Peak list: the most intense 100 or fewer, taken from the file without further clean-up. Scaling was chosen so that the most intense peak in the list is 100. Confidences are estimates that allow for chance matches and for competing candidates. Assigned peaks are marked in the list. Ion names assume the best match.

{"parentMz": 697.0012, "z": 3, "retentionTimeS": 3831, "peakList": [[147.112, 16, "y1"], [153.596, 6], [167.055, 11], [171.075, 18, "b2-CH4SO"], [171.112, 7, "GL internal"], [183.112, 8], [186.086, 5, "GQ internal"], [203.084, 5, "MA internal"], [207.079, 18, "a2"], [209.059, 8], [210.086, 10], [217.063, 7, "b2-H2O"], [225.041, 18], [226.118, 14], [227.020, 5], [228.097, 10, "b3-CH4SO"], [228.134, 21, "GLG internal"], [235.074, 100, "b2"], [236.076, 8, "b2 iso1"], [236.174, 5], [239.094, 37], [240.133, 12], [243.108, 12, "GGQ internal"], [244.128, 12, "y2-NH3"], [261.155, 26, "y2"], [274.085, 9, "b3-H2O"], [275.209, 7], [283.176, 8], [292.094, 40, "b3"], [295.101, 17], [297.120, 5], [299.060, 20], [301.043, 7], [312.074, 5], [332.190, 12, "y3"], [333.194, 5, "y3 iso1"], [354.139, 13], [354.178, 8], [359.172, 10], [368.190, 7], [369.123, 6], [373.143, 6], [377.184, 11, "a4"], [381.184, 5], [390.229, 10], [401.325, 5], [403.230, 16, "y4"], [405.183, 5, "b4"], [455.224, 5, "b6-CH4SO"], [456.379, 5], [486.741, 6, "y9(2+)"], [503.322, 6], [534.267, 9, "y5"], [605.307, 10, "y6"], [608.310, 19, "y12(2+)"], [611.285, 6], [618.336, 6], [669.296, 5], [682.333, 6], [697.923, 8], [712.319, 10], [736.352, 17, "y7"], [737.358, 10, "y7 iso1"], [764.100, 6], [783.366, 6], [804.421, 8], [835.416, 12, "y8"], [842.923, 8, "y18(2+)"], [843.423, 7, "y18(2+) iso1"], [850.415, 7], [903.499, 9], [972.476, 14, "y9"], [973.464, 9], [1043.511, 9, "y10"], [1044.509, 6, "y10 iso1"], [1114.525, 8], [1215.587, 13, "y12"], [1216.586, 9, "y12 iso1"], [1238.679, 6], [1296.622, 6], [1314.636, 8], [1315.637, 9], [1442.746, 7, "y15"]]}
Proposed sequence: M[Oxidation]SGLGGQGAVTAAHVMAMAANK [almost certain]
Error: -4.6 ppm | Intensity explained: 56% | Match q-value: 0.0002

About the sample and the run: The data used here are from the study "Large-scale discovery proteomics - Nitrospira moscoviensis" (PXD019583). The sample originates from Nitrospira moscoviensis. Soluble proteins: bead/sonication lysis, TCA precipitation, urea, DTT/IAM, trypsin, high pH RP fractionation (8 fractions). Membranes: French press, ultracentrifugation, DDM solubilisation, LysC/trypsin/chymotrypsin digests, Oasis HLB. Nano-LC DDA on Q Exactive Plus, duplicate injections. Experimental condition: run type: fraction series; strain: M-1; genome: NZ_CP011801.1; material: cells; medium: NOB mineral salts medium with nitrite; setting: membrane bioreactor, steady state; extract: soluble protein fraction, high pH reversed-phase fractionated; fraction: high pH fraction 7. For digestion, trypsin was used.